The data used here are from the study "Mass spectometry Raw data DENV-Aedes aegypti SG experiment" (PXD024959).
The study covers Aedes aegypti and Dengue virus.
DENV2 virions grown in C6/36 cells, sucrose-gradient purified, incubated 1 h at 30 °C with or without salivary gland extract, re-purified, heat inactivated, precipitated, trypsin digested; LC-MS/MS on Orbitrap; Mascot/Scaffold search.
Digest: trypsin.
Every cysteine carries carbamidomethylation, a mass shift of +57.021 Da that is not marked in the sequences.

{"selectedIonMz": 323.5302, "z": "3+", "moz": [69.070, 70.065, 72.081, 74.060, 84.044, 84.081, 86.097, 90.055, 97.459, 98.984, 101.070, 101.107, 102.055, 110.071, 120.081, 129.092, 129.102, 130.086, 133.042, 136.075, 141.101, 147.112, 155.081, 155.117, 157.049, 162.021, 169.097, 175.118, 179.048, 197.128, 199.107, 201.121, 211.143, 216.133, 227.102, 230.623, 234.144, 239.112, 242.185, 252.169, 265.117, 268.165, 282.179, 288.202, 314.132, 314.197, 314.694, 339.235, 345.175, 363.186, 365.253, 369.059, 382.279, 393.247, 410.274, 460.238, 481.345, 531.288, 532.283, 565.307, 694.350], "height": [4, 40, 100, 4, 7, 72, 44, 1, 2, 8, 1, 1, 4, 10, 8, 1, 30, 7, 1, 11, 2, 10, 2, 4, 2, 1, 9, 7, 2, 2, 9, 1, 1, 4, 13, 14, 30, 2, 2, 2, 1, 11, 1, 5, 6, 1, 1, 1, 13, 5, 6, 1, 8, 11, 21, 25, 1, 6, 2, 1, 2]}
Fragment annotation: y1 (147.112); y1 2+ (74.060); y2 (234.144); y3 (363.186); y4 (460.238); y4 2+ (230.623); b2 (242.185); b3 (339.235); b4 (410.274); y1-H2O (129.102); y1-NH3 (130.086); y2-H2O (216.133); y3-H2O (345.175); b4-NH3 (393.247); b4-NH3 2+ (197.128); a1 (101.107); a4 (382.279); int(PA-CO) (141.101); int(PA) (169.097); int(PE-CO) (199.107); int(LP) (211.143); int(PE) (227.102); int(PAV) (268.165); int(LPA) (282.179); int(PES) (314.132); Imm-P (70.065); Imm-V (72.081); Imm-E-H2O (84.044); Imm-K-NH3 (84.081); Imm-L/I (86.097); Imm-E (102.055)
Proposed peptide: KLPAVPESK
Reliability: 0.99
Error: -1.5 ppm | Intensity explained: 84% | Cleavages seen: 7 of 8 | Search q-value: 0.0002 | Protein's organism: Aedes aegypti | Measured neutral mass: 967.569 Da | Stretches of unproven order: K1-L2